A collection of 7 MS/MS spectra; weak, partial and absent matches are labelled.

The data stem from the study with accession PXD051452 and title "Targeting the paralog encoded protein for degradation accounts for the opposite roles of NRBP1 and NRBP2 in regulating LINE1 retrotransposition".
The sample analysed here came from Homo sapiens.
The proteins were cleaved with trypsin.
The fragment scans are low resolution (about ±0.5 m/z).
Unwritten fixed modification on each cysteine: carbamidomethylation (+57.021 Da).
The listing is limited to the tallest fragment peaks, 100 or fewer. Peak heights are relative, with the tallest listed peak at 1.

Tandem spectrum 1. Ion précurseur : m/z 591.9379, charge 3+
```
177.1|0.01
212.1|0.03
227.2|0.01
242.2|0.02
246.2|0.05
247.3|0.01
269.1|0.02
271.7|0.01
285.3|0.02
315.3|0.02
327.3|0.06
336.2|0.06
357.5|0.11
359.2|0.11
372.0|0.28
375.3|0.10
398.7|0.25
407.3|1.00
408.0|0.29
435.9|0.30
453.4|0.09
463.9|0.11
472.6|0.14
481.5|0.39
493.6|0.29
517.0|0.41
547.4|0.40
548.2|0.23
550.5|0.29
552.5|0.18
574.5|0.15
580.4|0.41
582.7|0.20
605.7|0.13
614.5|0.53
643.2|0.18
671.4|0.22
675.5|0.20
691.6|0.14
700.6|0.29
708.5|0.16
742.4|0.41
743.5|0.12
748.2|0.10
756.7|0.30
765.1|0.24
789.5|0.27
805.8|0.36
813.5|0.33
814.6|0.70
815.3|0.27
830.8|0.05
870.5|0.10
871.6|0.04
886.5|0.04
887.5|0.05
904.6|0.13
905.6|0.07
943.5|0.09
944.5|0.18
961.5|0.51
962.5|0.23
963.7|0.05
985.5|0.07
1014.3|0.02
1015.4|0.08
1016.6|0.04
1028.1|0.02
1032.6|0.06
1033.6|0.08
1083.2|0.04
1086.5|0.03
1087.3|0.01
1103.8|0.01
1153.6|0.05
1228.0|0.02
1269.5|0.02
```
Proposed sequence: none found

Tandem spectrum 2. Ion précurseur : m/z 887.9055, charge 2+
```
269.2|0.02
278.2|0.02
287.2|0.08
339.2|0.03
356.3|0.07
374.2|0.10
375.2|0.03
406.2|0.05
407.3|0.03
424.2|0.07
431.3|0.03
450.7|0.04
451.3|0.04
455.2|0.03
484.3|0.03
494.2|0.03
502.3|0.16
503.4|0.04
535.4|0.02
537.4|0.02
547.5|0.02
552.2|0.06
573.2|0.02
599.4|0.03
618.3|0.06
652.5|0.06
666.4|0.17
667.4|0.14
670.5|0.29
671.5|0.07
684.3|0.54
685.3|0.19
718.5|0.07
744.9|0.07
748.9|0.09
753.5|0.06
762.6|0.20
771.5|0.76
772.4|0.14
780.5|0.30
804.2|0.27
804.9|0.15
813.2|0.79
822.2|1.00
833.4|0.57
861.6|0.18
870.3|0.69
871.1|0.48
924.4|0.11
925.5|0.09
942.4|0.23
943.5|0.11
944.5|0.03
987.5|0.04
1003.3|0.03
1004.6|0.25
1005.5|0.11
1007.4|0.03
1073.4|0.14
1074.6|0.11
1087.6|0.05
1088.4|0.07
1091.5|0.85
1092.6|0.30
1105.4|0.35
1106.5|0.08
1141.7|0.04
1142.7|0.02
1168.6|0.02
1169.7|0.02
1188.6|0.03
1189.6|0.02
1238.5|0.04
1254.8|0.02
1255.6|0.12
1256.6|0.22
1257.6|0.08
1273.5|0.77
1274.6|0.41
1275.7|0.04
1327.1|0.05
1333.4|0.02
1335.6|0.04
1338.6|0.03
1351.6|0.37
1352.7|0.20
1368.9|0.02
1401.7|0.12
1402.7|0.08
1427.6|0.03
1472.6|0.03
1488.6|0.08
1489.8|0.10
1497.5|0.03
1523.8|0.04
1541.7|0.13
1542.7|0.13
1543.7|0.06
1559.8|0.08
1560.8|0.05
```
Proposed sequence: SQASKPAYGNSPYW(kyn)TN - probable, 90%
Explained peaks: 269.2 -> b3-H2O, 287.2 -> b3, 356.3 -> b4-H2O, 374.2 -> b4, 375.2 -> b4 isotope, 406.2 -> y3-H2O, 424.2 -> y3, 484.3 -> b5-H2O, 502.3 -> b5, 503.4 -> b5 isotope, 599.4 -> b6, 652.5 -> b7-H2O, 666.4 -> y5-H2O, 670.5 -> b7, 671.5 -> b7 isotope, 684.3 -> y5, 685.3 -> y5 isotope, 744.9 -> y13++, 771.5 -> y6 or b14++, 780.5 -> y14++, 822.2 -> b15++, 833.4 -> b8, 924.4 -> y8-H2O, 942.4 -> y8, 943.5 -> y8 isotope, 987.5 -> b10-NH3, 1004.6 -> b10, 1005.5 -> b10 isotope, 1073.4 -> b11-H2O, 1074.6 -> b11-H2O isotope, 1088.4 -> y9-NH3, 1091.5 -> b11, 1092.6 -> b11 isotope, 1105.4 -> y9, 1106.5 -> y9 isotope, 1188.6 -> b12, 1189.6 -> b12 isotope, 1255.6 -> y11-H2O, 1256.6 -> y11-NH3, 1257.6 -> y11-NH3 isotope, 1273.5 -> y11, 1274.6 -> y11 isotope, 1351.6 -> b13, 1352.7 -> b13 isotope, 1401.7 -> y12, 1402.7 -> y12 isotope, 1488.6 -> y13, 1523.8 -> b14-H2O, 1541.7 -> b14, 1559.8 -> y14, 1560.8 -> y14 isotope

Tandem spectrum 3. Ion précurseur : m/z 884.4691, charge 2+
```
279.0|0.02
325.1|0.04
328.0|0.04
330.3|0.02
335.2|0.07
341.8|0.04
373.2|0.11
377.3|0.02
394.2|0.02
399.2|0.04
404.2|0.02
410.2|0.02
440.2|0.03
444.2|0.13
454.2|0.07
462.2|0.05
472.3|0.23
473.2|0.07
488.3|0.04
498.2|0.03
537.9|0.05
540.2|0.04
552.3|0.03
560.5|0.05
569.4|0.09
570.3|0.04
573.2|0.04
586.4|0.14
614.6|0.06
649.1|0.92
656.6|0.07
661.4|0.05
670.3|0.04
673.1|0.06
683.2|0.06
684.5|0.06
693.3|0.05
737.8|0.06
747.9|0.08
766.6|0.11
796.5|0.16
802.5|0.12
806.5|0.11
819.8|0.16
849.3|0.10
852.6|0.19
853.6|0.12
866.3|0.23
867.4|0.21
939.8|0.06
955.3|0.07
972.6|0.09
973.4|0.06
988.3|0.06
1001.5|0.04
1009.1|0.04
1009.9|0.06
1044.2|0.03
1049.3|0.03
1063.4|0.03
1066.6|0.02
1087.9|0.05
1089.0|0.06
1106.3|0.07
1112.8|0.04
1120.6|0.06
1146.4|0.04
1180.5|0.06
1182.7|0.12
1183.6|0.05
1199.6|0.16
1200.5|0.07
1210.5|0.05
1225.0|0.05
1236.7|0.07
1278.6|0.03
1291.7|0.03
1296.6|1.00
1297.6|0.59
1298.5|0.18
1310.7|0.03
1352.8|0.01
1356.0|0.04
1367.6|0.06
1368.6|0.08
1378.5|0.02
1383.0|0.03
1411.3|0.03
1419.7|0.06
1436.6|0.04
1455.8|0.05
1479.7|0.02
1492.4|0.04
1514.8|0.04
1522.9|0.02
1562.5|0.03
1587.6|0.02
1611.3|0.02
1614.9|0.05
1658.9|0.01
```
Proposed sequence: GPVFAPPYE(me)PLPENVK - probable, 85%
Explained peaks: 373.2 -> a4, 444.2 -> a5, 454.2 -> b5-H2O, 472.3 -> b5, 473.2 -> b5 isotope, 569.4 -> b6, 570.3 -> b6 isotope, 586.4 -> y5, 649.1 -> y11++, 684.5 -> y12++, 796.5 -> y7, 972.6 -> b9, 973.4 -> b9 isotope, 1182.7 -> b11, 1183.6 -> b11 isotope, 1199.6 -> y10, 1200.5 -> y10 isotope, 1296.6 -> y11, 1297.6 -> y11 isotope, 1514.8 -> y13, 1522.9 -> b14

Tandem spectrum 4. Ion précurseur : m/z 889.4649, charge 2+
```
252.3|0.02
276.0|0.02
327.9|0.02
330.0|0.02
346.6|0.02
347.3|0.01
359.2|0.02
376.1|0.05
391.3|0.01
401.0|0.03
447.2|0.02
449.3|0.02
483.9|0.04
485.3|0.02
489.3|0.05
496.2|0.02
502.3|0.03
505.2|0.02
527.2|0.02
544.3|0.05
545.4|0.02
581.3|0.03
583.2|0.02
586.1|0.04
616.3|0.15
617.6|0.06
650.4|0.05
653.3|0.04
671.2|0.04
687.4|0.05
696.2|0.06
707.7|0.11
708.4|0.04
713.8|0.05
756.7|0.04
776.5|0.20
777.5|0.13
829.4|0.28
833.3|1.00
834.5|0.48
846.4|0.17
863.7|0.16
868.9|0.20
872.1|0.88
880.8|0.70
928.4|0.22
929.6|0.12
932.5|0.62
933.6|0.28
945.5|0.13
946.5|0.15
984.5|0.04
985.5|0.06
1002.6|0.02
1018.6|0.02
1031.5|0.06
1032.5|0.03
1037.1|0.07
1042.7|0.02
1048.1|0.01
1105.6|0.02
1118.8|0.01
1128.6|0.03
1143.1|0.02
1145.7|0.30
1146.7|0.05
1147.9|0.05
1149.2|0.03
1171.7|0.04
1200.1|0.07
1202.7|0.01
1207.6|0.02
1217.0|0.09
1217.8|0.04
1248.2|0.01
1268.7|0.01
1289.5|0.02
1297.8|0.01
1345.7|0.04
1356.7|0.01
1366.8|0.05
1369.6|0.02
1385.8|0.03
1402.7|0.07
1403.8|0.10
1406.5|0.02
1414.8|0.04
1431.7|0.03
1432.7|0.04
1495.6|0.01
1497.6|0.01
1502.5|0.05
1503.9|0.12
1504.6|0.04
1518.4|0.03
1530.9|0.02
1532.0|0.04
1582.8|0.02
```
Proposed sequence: QFASQANVVGPW(kyn)IQTK - probable, 85%
Explained peaks: 376.1 -> y3, 489.3 -> y4, 544.3 -> b5-H2O, 616.3 -> b6-NH3, 707.7 -> y13-H2O++, 776.5 -> y6, 777.5 -> y6 isotope, 829.4 -> b8-NH3, 833.3 -> y7, 846.4 -> b8, 880.8 -> parent-H2O++, 928.4 -> b9-NH3, 929.6 -> b9-NH3 isotope, 932.5 -> y8, 933.6 -> y8 isotope, 945.5 -> b9, 984.5 -> b10-H2O, 985.5 -> b10-NH3, 1031.5 -> y9, 1032.5 -> y9 isotope, 1128.6 -> y10-NH3, 1145.7 -> y10, 1146.7 -> y10 isotope, 1385.8 -> b13-NH3, 1402.7 -> b13, 1414.8 -> y13-NH3, 1530.9 -> b14

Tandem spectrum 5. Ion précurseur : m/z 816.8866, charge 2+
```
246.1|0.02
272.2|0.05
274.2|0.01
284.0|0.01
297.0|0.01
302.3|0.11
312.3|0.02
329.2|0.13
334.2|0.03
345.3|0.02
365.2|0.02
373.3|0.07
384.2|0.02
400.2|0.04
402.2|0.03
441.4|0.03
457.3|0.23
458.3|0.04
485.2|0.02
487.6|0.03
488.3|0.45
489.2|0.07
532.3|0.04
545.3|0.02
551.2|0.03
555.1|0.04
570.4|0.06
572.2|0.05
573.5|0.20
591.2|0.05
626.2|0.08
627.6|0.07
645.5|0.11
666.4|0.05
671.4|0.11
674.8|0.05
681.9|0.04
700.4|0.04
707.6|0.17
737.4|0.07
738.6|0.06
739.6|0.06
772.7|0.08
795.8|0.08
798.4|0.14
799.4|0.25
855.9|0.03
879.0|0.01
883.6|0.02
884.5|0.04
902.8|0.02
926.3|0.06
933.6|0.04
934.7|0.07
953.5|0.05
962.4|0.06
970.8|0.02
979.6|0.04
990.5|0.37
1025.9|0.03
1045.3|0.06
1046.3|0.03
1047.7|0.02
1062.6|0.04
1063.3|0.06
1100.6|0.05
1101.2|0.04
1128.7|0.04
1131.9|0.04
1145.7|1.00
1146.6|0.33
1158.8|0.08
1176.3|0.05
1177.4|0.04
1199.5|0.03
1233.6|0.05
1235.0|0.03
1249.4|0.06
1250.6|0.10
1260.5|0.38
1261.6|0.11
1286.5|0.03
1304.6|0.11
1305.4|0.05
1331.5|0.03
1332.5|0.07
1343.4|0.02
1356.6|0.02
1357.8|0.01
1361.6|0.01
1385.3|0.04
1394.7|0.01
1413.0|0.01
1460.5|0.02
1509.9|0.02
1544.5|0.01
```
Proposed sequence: (+26)-AGFADPDDFTLGAGPR - probable, 85%
Explained peaks: 272.2 -> y2, 274.2 -> a3, 302.3 -> b3, 312.3 -> y3-NH3, 329.2 -> y3, 345.3 -> a4, 373.3 -> b4, 400.2 -> y4, 457.3 -> y5, 458.3 -> y5 isotope, 488.3 -> b5, 489.2 -> b5 isotope, 570.4 -> y6, 573.5 -> y11++, 666.4 -> y13++, 671.4 -> y7, 700.4 -> b7, 933.6 -> y9, 962.4 -> b9, 1145.7 -> y11, 1146.6 -> y11 isotope, 1233.6 -> b12, 1260.5 -> y12, 1261.6 -> y12 isotope, 1286.5 -> b13-H2O, 1304.6 -> b13, 1305.4 -> b13 isotope, 1361.6 -> b14

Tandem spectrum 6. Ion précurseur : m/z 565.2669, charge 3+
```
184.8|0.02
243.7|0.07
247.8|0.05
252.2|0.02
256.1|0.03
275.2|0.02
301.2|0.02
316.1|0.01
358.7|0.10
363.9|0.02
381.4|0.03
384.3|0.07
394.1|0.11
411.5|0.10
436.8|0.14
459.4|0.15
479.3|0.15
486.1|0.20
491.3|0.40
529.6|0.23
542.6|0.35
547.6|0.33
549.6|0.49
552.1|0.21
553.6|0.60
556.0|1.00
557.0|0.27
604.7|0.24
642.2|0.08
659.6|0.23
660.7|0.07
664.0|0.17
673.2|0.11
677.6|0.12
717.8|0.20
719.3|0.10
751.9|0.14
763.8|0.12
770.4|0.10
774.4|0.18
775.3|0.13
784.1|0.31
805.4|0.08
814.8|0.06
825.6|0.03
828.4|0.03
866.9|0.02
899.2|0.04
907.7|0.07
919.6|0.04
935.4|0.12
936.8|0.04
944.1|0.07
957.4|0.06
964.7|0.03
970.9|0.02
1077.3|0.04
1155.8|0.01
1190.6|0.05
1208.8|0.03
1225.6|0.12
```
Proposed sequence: (+26)-AAAHHYGAQCDKPNK - likely, 80%
Explained peaks: 243.7 -> y4++, 301.2 -> y5++, 358.7 -> b7-H2O++, 381.4 -> y6++, 394.1 -> b8-H2O++ or y10+++, 547.6 -> b10++, 604.7 -> b11++, 659.6 -> y11++, 717.8 -> b13++, 763.8 -> y13++, 774.4 -> b14++, 805.4 -> b8

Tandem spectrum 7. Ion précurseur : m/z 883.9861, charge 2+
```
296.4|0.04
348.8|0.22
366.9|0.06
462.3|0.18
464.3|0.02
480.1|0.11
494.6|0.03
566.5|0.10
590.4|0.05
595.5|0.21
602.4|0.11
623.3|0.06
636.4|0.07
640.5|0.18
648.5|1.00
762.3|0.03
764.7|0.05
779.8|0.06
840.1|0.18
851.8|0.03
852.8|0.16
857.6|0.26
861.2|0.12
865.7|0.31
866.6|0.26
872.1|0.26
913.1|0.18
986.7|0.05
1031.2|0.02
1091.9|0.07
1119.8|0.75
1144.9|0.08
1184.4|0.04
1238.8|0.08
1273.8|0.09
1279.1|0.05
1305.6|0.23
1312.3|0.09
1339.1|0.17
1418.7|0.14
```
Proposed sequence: (+26)-AIVAIENPADVSVISSR - possible, 40%
Explained peaks: 462.3 -> y4, 595.5 -> a6, 623.3 -> b6, 648.5 -> y6, 1119.8 -> b11, 1144.9 -> y11, 1273.8 -> y12, 1305.6 -> b13, 1418.7 -> b14